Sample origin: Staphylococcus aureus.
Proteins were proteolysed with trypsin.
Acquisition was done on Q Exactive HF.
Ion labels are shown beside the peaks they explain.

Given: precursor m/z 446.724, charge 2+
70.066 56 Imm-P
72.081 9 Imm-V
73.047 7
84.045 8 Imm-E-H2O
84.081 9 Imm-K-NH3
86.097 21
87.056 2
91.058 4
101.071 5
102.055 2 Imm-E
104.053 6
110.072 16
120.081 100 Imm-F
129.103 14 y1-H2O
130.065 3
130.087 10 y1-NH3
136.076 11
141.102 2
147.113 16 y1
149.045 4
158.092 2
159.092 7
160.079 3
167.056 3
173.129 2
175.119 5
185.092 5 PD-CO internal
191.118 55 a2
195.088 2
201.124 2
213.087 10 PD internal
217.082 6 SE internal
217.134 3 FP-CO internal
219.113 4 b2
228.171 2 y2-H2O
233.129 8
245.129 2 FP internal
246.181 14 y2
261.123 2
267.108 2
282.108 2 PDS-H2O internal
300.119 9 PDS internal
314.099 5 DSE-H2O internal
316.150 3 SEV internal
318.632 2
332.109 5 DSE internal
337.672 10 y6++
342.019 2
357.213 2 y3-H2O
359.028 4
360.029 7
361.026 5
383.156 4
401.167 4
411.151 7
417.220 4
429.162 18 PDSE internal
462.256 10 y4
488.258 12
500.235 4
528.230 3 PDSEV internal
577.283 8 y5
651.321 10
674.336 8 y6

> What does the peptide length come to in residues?
8 residues.

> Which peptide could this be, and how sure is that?
AFPDSEVK
Probability: 98%

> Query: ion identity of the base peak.
m/z: 120.081 | Ion: Imm-F | Description: the immonium ion of phenylalanine

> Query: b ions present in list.
b2.

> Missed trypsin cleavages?
No missed cleavages.